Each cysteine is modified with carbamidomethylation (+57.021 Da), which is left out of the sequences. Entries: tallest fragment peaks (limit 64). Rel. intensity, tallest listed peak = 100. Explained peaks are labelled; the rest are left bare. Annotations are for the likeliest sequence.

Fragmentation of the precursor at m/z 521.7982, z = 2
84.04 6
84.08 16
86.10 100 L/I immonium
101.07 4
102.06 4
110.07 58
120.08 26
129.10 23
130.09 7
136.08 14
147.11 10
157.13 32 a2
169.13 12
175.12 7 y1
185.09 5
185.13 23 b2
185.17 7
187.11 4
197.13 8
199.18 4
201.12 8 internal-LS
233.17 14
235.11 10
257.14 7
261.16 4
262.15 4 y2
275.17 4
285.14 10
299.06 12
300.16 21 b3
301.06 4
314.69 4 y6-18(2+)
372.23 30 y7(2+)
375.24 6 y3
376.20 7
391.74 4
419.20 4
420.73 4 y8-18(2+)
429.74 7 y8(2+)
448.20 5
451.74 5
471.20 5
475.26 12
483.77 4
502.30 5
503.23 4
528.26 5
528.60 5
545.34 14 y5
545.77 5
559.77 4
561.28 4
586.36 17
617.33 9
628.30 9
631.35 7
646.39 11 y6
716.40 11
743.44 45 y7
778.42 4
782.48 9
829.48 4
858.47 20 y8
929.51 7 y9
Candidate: LADPTGLLSR, probability 99%
Calculated monoisotopic mass: 1041.5819 Da; Precursor error: -0.0 ppm; Matched intensity: 45%; Bond coverage: 8 of 9; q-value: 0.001; Peptide ends: one end was not made by the enzyme; Stretches of unproven order: G6-L7

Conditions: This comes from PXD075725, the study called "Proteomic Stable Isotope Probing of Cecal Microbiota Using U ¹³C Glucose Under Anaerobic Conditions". Proteins extracted from anaerobic cultures, FASP trypsin digestion (30 kDa filters), desalted; 1 µg peptides on XSelect CSH C18 nanoLC, 90 min gradient, Orbitrap Fusion DDA, HCD MS2 at 30,000 resolution, 5 m/z isolation window. Experimental condition: organism: mouse cecal microbiota; treatment: 100% U-13C glucose labelling; medium: deoxygenated M9 medium with 0.3 g/L sodium thioglycolate; setting: anaerobic incubation. The protein sample was treated with trypsin for digestion. Spectra were acquired by HCD fragmentation; the instrument was Orbitrap Fusion Lumos.